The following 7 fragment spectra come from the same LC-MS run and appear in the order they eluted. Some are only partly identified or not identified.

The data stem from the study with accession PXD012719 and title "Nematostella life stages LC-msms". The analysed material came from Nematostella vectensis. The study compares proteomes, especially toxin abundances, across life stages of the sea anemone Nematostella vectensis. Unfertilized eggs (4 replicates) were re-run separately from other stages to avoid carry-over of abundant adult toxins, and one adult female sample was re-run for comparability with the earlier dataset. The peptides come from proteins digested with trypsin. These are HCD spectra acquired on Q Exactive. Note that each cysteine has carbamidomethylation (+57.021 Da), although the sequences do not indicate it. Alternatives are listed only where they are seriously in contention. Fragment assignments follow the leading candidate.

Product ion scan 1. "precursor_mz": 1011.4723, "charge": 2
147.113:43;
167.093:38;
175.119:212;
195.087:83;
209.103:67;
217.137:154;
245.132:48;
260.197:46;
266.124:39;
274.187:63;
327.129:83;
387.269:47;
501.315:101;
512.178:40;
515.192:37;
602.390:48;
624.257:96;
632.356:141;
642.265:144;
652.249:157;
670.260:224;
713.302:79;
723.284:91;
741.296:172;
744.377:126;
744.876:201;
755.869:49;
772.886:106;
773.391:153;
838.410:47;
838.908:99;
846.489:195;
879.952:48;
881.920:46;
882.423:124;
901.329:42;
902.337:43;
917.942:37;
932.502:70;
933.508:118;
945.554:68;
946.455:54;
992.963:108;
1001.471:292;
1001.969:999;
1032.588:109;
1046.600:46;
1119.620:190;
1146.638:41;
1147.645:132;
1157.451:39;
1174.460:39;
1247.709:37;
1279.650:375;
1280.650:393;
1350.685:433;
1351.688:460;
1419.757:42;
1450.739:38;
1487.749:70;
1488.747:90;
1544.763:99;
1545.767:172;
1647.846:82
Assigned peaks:
int(GH-CO)	167.09
y1	175.12
int(GH)	195.09
int(HA)	209.10
int(LM-CO)	217.14
int(LM)	245.13
int(GHA)	266.12
y2	274.19
b4-H2O	327.13
y3	387.27
y4	501.32
b6-H2O	515.19
y5	632.36
a7	642.27
b7-H2O	652.25
b7	670.26
a8	713.30
b8-H2O	723.28
b8	741.30
y13^2	744.38
y13^2 iso1	744.88
y14^2	772.89
y14^2 iso1	773.39
y15^2	838.41
y15^2 iso1	838.91
y7	846.49
y16^2	881.92
y16^2 iso1	882.42
b9	901.33
b9 iso1	902.34
y8	945.55
prec-H2O^2	1001.47
prec-NH3^2	1001.97
y9	1032.59
y10	1119.62
b12	1174.46
y11	1279.65
y11 iso1	1280.65
y12	1350.69
y12 iso1	1351.69
y13	1487.75
y13 iso1	1488.75
y14	1544.76
y14 iso1	1545.77
Ranked matches:
1. EGASMGHACSSVTLMNLVR picked at isotope +2: 0.99

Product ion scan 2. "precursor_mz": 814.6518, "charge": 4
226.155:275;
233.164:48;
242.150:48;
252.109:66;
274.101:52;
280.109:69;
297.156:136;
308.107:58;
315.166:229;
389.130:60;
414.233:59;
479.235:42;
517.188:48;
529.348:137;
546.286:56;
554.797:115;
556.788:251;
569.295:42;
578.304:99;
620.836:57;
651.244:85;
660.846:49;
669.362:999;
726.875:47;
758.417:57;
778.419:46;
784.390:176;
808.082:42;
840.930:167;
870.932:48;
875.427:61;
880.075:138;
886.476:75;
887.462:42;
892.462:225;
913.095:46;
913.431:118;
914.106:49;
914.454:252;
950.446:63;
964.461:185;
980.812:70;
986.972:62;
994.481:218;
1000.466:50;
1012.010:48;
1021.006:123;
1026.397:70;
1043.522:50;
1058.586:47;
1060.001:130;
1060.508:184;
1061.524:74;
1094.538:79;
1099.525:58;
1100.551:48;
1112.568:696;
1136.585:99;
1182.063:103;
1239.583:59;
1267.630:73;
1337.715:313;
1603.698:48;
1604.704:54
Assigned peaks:
int(PK)	226.16
int(QL)	242.15
int(NH)	252.11
int(CF-CO)	280.11
b3-H2O	297.16
int(CF)	308.11
b3	315.17
b4	414.23
int(LNHN)	479.24
y4	529.35
y9^2	556.79
y10^2	620.84
y11-NH3^2	660.85
y11^2	669.36
y12^2	726.88
y6	758.42
b7	778.42
y13^2	784.39
y14^2	840.93
y7	886.48
b8	892.46
y24^3	980.81
y16^2	994.48
y17^2	1060.00
y17^2 iso1	1060.51
y9	1112.57
b10	1136.59
y19^2	1182.06
b11	1267.63
y11	1337.72
Ranked matches:
1. NSIVLNHNPFMCFIDDPKPEQNDQLIR picked at isotope +1: 0.99

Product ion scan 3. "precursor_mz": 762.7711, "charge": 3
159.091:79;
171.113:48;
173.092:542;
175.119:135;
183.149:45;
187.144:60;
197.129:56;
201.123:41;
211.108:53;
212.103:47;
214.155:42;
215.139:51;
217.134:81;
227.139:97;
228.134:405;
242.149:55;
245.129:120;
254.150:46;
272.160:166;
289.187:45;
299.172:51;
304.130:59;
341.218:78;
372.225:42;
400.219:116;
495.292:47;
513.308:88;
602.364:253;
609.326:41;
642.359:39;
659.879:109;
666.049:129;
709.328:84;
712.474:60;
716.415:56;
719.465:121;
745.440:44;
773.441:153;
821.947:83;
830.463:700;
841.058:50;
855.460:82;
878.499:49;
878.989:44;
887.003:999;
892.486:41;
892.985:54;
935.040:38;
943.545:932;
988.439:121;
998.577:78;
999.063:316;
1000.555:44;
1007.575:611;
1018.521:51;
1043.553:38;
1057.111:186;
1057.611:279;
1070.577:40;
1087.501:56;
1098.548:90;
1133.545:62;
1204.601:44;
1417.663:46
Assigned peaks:
int(AV)	171.11
b2	173.09
y1	175.12
int(LT-CO)	187.14
int(LT-H2O)	197.13
int(QL-CO)	214.16
int(LT)	215.14
int(FP-CO)	217.13
int(VQ)	228.13
int(QL)	242.15
int(FP)	245.13
b3-H2O	254.15
b3	272.16
int(AVQ)	299.17
int(VQL)	341.22
y3-NH3	372.23
b4	400.22
b5-H2O	495.29
b5	513.31
y10^2	602.36
y11^2	659.88
y6	712.47
y12^2	716.42
y13^2	773.44
y14-NH3^2	821.95
y14^2	830.46
y15-NH3^2	878.50
y15^2	887.00
b16^2	892.49
b16^2 iso1	892.99
y16-NH3^2	935.04
y16^2	943.55
y17-H2O^2	998.58
y17-NH3^2	999.06
y17^2	1007.58
y18^2	1057.11
y18^2 iso1	1057.61
Ranked matches:
1. TAVQLINNIDTSRFPLLLTR picked at isotope +1: 0.99

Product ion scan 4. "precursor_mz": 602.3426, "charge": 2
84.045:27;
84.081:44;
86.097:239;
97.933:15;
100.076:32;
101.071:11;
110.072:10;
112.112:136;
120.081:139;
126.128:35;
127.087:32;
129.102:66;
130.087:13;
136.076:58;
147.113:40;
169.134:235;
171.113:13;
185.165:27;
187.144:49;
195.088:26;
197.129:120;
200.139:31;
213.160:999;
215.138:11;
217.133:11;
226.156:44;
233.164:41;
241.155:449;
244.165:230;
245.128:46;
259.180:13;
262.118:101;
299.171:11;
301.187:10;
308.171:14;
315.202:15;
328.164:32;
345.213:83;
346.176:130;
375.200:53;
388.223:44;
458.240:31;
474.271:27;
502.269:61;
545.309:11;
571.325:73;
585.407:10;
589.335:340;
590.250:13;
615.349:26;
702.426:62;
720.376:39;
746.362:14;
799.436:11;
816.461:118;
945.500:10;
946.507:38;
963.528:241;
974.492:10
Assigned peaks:
imm(K-NH3)	84.08
imm(L/I)	86.10
a1	100.08
imm(F)	120.08
y1-H2O	129.10
y1-NH3	130.09
y1	147.11
a2	213.16
int(PF-CO)	217.13
y2-H2O	226.16
b2	241.16
y2	244.17
int(PF)	245.13
int(FN)	262.12
int(PFT-H2O)	328.16
y3	345.21
int(PFT)	346.18
int(LFN)	375.20
b3	388.22
y4-H2O	474.27
b4	502.27
y5-H2O	571.33
y5	589.34
b5	615.35
y7-NH3	799.44
y7	816.46
y8-NH3	946.51
y8	963.53
Ranked matches:
1. (+26.02)-TLFNIPFTPK: 0.85

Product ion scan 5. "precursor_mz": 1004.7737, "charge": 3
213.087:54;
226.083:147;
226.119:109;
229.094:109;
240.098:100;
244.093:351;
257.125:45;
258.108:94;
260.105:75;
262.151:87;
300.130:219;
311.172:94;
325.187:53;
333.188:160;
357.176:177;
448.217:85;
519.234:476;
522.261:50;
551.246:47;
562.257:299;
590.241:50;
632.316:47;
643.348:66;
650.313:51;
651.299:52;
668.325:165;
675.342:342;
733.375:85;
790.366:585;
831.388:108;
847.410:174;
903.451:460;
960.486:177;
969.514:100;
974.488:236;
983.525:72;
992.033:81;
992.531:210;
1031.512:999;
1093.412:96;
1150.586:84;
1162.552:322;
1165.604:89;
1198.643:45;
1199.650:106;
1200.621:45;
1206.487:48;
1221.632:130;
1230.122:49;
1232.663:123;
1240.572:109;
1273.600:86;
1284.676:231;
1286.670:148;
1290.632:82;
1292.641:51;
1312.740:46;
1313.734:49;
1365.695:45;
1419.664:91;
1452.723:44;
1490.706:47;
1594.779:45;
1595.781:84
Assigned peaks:
int(PD)	213.09
b2-H2O	226.08
int(EQ-H2O)	240.10
b2	244.09
int(EQ)	258.11
int(QM)	260.11
y2	262.15
int(NLP)	325.19
y3	333.19
b3	357.18
y4	448.22
b5-H2O	551.25
y5	562.26
b6-H2O	650.31
b6-NH3	651.30
b6	668.33
y6	675.34
y7	790.37
b7	831.39
y8	903.45
y9	974.49
y10	1031.51
y11	1162.55
b10	1206.49
y12-NH3	1273.60
y13	1419.66
y14	1490.71
Ranked matches:
1. ENLPDVYDEMNEAAEQMGALDINDASR picked at isotope +2: 0.95

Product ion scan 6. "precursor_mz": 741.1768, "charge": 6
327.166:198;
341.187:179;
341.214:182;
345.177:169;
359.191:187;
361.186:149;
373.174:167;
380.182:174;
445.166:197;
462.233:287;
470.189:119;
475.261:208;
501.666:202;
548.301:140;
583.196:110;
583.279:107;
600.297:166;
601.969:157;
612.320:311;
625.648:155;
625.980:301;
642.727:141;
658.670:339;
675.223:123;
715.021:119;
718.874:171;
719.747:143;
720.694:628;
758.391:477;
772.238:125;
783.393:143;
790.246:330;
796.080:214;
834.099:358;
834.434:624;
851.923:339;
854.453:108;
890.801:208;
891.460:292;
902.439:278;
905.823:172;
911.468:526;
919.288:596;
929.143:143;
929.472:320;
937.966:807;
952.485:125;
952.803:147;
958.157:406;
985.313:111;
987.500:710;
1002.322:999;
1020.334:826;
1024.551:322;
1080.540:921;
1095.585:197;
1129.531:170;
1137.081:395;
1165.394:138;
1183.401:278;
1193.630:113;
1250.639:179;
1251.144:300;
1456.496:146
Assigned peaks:
int(DGIS)	373.17
b3	445.17
y4	475.26
b8-H2O^2	501.67
y10^2	548.30
b9-H2O^2	583.20
y16^3	601.97
y5	612.32
y17^3	625.65
y17^3 iso1	625.98
b10^2	642.73
y18^3	658.67
b5	675.22
y13^2	718.87
b12-H2O^2	719.75
y19^3	720.69
y20^3	758.39
b6-H2O	772.24
y14^2	783.39
b6	790.25
y21^3	796.08
y22^3	834.10
y22^3 iso1	834.43
y15^2	851.92
y7	854.45
y24^3	890.80
y16^2	902.44
b16-H2O^2	905.82
y8	911.47
b7	919.29
y25^3	929.14
y25^3 iso1	929.47
y17^2	937.97
y26^3	958.16
y18^2	987.50
b8-H2O	1002.32
b8	1020.33
y9	1024.55
y19^2	1080.54
y10	1095.59
y20^2	1137.08
b9-H2O	1165.39
b9	1183.40
y21^2	1193.63
y22^2	1250.64
y22^2 iso1	1251.14
b12	1456.50
Ranked matches:
1. CHFDDDETYTDGISDGINLLWVATHEFGHALGLEHSNVR picked at isotope +1: 0.95

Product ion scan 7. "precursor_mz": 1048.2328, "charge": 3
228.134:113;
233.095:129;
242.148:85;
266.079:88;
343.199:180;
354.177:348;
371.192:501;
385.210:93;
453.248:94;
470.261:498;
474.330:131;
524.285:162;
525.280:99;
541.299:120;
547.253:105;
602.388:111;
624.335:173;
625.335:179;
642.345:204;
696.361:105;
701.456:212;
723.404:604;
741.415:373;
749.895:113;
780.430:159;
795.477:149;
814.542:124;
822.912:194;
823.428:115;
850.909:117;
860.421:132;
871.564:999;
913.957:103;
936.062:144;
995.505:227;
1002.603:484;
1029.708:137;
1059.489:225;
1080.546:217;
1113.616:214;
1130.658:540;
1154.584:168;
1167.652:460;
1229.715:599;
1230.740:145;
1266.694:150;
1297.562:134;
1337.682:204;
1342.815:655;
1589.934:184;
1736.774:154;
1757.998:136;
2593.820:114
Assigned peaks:
int(VQ)	228.13
a4	343.20
b4	371.19
b5	470.26
y4	474.33
b6	541.30
int(PYSQA)	547.25
y5	602.39
b7-H2O	624.34
b7-H2O iso1	625.34
b7	642.35
y6	701.46
b8-H2O	723.40
b8	741.42
b9-H2O	780.43
y7	814.54
y8	871.56
y9	1002.60
y10	1130.66
b12	1154.58
y12	1342.82
Ranked matches:
1. AADLVATVGQNNPYSQAVLVQMGIVQTLLK picked at isotope +1: 0.65
2. AADLVATVGQNNPYSQ(+0.98)AVLVQMGIVQTLLK: 0.25
The extra dalton could be deamidation or an isotope peak.